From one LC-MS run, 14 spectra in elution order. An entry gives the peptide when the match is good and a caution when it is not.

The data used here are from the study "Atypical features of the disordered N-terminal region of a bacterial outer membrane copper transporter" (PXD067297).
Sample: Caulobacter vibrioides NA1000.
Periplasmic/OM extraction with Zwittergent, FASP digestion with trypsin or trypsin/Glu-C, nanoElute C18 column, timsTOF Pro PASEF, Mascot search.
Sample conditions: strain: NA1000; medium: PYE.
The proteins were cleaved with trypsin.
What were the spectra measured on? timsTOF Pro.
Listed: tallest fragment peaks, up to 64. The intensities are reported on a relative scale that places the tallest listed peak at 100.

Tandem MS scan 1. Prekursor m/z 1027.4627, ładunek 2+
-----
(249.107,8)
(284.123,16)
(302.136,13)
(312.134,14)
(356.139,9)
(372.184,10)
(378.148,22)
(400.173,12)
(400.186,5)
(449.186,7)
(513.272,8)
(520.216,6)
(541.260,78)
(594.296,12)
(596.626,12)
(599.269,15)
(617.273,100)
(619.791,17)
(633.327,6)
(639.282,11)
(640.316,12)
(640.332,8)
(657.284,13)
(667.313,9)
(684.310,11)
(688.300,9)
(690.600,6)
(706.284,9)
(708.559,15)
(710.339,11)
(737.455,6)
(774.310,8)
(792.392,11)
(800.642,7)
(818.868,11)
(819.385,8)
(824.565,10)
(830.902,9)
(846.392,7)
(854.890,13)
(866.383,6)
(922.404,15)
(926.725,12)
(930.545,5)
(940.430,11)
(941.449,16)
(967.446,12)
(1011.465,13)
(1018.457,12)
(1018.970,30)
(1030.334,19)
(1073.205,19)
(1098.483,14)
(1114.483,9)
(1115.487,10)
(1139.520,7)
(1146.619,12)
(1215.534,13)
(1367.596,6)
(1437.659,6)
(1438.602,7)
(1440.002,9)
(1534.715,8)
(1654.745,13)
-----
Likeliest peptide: AGEAAPAAAETPAEEAPAAETE (fairly high, 90%)
Peak assignments: 617.273 = y(6); 541.260 = PAAAET internal; 378.148 = y(3); 284.123 = AET-18 internal; 599.269 = y(6)-18; 302.136 = AET internal; 1215.534 = y(12); 1654.745 = y(17); 1018.457 = precursor-18^2; 710.339 = b(9); 940.430 = b(11); 372.184 = a(5); 1115.487 = y(11)+i; 1114.483 = y(11); 249.107 = y(2); 1534.715 = b(17); 449.186 = y(4); 1437.659 = b(16); 520.216 = y(5); 400.186 = b(5)

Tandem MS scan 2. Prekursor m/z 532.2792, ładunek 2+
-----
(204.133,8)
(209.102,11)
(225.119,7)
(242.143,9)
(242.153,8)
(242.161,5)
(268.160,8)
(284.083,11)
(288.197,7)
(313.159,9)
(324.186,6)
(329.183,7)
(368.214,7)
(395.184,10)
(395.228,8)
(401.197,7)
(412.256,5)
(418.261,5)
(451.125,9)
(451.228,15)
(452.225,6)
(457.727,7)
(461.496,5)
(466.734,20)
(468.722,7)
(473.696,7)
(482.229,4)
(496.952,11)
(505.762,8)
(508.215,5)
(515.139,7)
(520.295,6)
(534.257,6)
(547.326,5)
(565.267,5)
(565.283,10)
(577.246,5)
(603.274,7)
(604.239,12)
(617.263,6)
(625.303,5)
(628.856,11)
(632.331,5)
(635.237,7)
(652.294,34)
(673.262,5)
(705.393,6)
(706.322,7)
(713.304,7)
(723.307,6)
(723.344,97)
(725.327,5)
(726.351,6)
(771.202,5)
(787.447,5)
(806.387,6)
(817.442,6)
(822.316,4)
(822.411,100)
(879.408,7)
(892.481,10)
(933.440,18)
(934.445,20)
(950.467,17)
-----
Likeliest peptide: IQVASNFER (high, 99%)
Peak assignments: 822.411 = y(7); 723.344 = y(6); 652.294 = y(5); 466.734 = y(8)-18^2; 934.445 = y(8)-17+i; 933.440 = y(8)-17; 950.467 = y(8); 451.228 = y(3); 395.228 = b(4)-17; 242.153 = b(2); 706.322 = y(6)-17; 324.186 = b(3)-17; 565.267 = y(4); 412.256 = b(4)

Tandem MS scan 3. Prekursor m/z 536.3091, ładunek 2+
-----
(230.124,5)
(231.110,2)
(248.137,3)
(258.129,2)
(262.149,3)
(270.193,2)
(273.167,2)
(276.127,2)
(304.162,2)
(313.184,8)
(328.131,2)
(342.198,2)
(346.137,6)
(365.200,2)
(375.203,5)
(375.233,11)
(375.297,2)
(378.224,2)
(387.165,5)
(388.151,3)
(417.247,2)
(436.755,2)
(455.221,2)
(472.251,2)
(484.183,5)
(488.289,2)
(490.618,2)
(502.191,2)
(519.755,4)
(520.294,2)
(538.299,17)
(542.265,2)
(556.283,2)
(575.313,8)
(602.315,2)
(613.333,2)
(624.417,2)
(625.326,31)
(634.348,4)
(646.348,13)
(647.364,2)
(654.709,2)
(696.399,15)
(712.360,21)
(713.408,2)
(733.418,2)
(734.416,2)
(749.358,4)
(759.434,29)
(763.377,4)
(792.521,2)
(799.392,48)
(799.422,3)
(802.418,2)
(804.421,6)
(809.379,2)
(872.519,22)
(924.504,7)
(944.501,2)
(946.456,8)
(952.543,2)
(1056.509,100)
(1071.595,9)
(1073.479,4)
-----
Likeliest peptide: AQLLASAGGGVK (high, 99%)
Peak assignments: 759.434 = y(9); 872.519 = y(10); 646.348 = y(8); 313.184 = b(3); 575.313 = y(7); 488.289 = y(6); 417.247 = y(5)

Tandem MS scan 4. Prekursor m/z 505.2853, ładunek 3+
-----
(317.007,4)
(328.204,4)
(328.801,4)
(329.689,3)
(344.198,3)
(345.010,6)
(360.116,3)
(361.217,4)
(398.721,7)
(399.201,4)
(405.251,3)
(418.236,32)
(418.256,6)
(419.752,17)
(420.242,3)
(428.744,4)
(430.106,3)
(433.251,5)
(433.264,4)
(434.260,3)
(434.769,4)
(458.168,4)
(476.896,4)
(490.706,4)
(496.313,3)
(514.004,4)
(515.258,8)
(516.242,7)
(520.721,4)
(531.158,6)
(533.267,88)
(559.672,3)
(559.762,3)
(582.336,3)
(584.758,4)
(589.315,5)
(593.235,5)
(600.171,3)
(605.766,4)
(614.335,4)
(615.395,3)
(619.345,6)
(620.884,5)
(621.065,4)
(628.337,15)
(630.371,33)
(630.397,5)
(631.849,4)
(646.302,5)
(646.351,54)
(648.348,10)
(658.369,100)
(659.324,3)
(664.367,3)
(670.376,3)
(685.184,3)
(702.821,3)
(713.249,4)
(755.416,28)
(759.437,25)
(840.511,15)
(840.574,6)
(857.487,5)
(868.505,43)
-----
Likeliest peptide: YIRPGAPLLDGSVR (high, 99%)
Peak assignments: 658.369 = b(6); 533.267 = y(5); 646.351 = y(6); 868.505 = b(8); 630.371 = a(6); 418.236 = y(4); 755.416 = b(7); 759.437 = y(7); 840.511 = a(8); 628.337 = y(6)-18; 515.258 = y(5)-18; 516.242 = y(5)-17; 619.345 = y(12)^2; 433.251 = b(3); 361.217 = y(3); 428.744 = y(8)^2; 329.689 = b(6)^2; 670.376 = b(13)^2; 420.242 = y(8)-17^2; 344.198 = y(3)-17

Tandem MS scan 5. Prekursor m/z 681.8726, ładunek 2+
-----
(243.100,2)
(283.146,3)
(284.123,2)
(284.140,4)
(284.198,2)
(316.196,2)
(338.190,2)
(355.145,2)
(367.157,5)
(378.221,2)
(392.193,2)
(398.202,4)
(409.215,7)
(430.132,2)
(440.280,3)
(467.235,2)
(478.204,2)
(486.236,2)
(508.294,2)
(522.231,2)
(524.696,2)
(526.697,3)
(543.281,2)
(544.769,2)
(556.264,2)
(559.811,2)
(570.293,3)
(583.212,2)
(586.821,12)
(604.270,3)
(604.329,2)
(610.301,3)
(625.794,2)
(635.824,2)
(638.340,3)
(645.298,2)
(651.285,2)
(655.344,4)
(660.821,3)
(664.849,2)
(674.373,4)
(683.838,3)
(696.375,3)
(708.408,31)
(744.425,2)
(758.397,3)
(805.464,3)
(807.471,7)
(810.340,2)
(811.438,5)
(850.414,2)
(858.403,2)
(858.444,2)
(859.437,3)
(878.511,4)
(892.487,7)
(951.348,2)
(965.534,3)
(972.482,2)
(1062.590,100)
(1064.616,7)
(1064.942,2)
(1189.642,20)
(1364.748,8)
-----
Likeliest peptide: ATQPSAVLSVAYR (high, 99%)
Peak assignments: 1062.590 = y(10); 708.408 = y(6); 586.821 = y(11)-18^2; 409.215 = y(3); 807.471 = y(7); 878.511 = y(8); 398.202 = b(4); 655.344 = b(7); 965.534 = y(9); 283.146 = b(3)-18; 284.198 = AVL internal; 508.294 = y(4); 556.264 = b(6); 392.193 = y(3)-17; 284.123 = b(3)-17

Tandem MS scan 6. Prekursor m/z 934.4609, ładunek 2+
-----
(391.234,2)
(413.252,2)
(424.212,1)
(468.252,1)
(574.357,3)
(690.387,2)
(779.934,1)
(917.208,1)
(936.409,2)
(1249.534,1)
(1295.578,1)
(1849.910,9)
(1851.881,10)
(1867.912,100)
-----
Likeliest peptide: QIAGAALGTDGSVDAITAAK, carrying a potassium ion in place of a proton (+37.956 Da) at an undetermined site (low, 40%)
Peak assignments: 1867.912 = precursor; 574.357 = y(6); 936.409 = b(10); 424.212 = b(5)-17

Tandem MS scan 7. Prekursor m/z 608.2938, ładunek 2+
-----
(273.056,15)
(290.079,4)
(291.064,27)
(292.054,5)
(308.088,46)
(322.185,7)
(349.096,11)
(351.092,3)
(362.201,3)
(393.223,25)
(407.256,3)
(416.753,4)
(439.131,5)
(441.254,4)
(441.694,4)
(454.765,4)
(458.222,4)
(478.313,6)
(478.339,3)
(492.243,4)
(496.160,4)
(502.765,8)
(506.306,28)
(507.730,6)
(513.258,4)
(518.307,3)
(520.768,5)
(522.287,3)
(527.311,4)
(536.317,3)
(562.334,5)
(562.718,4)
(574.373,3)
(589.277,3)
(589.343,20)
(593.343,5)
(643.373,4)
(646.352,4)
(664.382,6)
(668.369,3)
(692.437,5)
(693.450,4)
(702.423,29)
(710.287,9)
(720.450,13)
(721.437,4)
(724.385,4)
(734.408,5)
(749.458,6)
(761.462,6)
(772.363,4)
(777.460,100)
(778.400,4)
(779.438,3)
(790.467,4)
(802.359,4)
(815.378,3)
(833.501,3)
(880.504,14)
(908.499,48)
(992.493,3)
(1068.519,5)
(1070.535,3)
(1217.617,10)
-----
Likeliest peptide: ALHALTLGMC[Carbamidomethyl]E (high, 99%)
Peak assignments: 777.460 = b(8); 908.499 = b(9); 308.088 = y(2); 702.423 = b(7)-18; 506.306 = b(5); 393.223 = b(4); 589.343 = b(6)-18; 880.504 = a(9); 720.450 = b(7); 349.096 = GMC[Carbamidomethyl] internal; 710.287 = y(6); 322.185 = b(3); 478.313 = a(5); 1068.519 = b(10); 439.131 = y(3); 496.160 = y(4); 290.079 = y(2)-18

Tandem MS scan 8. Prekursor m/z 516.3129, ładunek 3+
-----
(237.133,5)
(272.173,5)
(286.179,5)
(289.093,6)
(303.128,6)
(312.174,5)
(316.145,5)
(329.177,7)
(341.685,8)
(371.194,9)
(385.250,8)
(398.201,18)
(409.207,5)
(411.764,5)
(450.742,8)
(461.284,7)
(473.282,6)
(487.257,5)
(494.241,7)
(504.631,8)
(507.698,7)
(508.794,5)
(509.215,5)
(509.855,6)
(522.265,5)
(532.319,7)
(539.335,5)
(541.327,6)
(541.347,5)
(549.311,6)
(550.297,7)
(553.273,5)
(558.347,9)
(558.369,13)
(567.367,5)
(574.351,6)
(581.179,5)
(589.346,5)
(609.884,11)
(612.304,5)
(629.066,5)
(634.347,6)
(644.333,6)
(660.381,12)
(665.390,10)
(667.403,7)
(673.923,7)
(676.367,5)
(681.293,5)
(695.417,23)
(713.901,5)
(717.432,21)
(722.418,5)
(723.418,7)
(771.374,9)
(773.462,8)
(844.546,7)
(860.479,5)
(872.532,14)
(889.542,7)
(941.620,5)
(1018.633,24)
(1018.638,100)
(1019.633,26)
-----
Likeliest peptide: LSQSIPLLHQALVK (fairly high, 85%)
Peak assignments: 1018.638 = y(9); 1019.633 = y(9)+i; 695.417 = y(6); 717.432 = y(13)^2; 398.201 = b(4)-18; 558.369 = y(5); 660.381 = PLLHQA internal; 609.884 = y(11)^2; 665.390 = y(12)-17^2; 673.923 = y(12)^2; 329.177 = b(3); 541.327 = y(5)-17; 589.346 = PLLHQ internal; 722.418 = b(7)-17

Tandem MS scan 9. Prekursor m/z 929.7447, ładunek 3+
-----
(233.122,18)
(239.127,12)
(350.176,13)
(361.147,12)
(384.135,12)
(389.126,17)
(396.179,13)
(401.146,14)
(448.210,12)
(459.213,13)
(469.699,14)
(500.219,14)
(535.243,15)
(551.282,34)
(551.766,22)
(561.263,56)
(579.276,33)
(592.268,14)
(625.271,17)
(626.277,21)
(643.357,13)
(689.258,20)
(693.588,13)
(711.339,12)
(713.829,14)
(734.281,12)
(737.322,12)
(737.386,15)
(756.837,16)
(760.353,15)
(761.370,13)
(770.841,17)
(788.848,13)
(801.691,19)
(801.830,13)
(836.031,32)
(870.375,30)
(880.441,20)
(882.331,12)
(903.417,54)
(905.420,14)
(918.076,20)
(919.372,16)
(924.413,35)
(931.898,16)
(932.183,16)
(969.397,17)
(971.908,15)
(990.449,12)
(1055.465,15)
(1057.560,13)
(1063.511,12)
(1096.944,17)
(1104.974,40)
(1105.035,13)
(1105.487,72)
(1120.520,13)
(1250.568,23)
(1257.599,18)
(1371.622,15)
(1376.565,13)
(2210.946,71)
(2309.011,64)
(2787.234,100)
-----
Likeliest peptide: YTNTVTGLTYATDVMGASGSPDVSADR, carrying a potassium ion in place of a proton (+37.956 Da) at an undetermined site (low, 40%)
Peak assignments: 561.263 = b(5)-18; 903.417 = y(9); 1104.974 = y(22)^2; 551.282 = a(5); 579.276 = b(5); 625.271 = y(13)^2; 969.397 = y(19)^2; 801.830 = y(16)^2; 448.210 = y(4); 361.147 = b(3)-18; 990.449 = y(10)

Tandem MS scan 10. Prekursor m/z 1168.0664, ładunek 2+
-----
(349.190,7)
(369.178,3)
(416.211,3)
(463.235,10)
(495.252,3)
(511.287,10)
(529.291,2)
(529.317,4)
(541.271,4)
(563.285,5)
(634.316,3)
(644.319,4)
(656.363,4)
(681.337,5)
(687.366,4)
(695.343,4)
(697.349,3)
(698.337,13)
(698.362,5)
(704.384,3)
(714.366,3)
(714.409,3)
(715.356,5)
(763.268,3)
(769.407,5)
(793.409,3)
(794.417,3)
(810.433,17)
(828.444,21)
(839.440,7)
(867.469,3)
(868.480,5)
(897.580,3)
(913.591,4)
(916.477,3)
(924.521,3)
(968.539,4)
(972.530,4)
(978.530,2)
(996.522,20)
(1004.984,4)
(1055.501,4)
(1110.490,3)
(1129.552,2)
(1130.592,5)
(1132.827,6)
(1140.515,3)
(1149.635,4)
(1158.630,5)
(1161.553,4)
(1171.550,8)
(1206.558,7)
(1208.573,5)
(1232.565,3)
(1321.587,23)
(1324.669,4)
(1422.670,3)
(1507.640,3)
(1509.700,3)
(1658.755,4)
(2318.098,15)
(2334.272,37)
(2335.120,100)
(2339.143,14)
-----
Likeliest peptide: NLTSIDALSVDPATNSC[Carbamidomethyl]LNMAK (fairly high, 90%)
Peak assignments: 2335.120 = precursor; 1321.587 = y(12); 828.444 = b(8); 996.522 = b(10)-18; 810.433 = b(8)-18; 698.337 = b(7)-17; 511.287 = b(5)-18; 463.235 = y(4); 349.190 = y(3); 1206.558 = y(11); 715.356 = b(7); 644.319 = b(6); 687.366 = a(7); 416.211 = b(4); 697.349 = b(7)-18; 529.291 = b(5); 1129.552 = b(11)

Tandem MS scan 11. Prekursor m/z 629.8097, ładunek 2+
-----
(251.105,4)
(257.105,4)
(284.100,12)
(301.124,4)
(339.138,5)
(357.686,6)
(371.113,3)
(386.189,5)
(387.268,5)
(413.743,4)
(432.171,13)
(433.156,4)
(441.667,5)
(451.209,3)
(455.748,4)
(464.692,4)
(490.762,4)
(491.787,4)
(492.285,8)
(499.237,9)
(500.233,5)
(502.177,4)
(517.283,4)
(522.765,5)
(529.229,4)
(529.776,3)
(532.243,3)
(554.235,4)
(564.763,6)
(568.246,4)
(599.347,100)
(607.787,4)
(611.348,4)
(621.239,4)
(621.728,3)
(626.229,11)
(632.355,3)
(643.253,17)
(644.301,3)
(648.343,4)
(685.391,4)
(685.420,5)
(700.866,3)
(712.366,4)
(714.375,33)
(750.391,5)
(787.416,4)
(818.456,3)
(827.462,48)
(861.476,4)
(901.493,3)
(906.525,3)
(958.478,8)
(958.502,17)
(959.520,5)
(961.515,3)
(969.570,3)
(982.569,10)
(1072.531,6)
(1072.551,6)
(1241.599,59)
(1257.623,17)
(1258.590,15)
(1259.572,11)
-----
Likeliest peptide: WNMLDPDVLR (high, 99%)
Peak assignments: 599.347 = y(5); 827.462 = y(7); 714.375 = y(6); 643.253 = b(5)-17; 958.502 = y(8); 432.171 = b(3); 284.100 = b(2)-17; 1072.551 = y(9); 357.686 = y(6)^2; 387.268 = y(3); 301.124 = b(2)

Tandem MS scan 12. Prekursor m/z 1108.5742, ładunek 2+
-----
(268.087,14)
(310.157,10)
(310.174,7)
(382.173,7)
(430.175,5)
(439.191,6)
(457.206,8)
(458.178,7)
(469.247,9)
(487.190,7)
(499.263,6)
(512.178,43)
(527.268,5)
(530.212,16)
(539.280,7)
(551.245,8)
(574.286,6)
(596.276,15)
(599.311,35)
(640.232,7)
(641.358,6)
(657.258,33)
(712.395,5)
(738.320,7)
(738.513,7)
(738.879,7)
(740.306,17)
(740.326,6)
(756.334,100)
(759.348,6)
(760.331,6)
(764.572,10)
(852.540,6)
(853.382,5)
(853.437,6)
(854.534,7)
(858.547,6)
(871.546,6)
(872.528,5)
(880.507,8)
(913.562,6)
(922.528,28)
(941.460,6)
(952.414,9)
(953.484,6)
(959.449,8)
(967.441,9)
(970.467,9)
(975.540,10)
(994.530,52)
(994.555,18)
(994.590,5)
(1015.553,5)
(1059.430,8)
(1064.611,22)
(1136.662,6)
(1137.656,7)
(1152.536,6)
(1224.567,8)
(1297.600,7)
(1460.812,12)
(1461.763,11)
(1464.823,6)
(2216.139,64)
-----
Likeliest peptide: DNPMAQVPLDAAAPILPETPR (fairly high, 90%)
Peak assignments: 756.334 = b(7); 2216.139 = precursor; 512.178 = b(5)-17; 599.311 = y(5); 657.258 = b(6); 922.528 = y(8); 1064.611 = y(10); 1460.812 = y(14); 738.320 = b(7)-18; 458.178 = b(4); 640.232 = b(6)-17; 539.280 = PLDAAA internal; 1152.536 = b(11); 430.175 = a(4); 712.395 = y(6); 853.382 = b(8)

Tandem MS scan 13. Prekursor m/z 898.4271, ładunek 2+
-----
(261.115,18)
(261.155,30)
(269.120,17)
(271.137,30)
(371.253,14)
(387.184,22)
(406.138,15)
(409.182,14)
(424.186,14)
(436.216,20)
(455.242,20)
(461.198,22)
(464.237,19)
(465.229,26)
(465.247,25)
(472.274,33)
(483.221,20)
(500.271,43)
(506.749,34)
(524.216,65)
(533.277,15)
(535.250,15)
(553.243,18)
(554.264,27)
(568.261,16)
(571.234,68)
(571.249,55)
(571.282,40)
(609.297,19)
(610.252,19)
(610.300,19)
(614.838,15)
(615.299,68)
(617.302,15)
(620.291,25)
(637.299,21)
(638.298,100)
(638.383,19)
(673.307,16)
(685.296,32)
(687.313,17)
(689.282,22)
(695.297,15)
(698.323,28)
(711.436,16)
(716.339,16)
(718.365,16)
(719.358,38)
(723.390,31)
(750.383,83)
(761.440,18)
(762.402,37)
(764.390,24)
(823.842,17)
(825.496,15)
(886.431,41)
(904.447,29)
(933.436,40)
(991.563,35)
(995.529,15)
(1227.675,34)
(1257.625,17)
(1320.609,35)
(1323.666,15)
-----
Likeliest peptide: VTDAIDTFGGGTANLMNV (fairly high, 85%)
Peak assignments: 615.299 = b(6); 500.271 = b(5); 933.436 = y(10); 1320.609 = b(14); 472.274 = a(5); 698.323 = b(7)-18; 387.184 = b(4); 716.339 = b(7)

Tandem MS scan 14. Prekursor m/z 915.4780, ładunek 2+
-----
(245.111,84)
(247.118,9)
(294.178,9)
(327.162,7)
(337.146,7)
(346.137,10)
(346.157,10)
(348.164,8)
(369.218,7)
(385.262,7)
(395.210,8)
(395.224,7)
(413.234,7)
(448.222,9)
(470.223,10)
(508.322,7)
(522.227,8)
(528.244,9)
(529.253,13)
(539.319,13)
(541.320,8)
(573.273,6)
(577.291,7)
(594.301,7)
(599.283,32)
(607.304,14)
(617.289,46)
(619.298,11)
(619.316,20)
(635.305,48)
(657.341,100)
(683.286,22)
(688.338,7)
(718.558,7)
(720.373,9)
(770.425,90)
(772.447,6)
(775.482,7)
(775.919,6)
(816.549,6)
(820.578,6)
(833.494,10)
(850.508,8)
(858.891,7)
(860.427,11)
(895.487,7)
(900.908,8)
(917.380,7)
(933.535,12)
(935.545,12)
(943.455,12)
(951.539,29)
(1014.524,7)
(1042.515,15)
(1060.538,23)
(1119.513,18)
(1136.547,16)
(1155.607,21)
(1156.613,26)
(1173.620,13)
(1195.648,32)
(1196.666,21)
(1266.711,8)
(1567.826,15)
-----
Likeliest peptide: SLDFTAPQTVLPLTTPE (fairly high, 90%)
Peak assignments: 657.341 = y(6); 770.425 = y(7); 245.111 = y(2); 635.305 = b(6); 617.289 = b(6)-18; 1195.648 = y(11); 1156.613 = b(11)-18+i; 1060.538 = b(10); 1155.607 = b(11)-18; 1567.826 = b(15)-18; 1042.515 = b(10)-18; 607.304 = a(6); 539.319 = PQTVL internal; 1173.620 = b(11); 943.455 = b(9)-18; 860.427 = b(8); 346.157 = y(3); 1266.711 = y(12)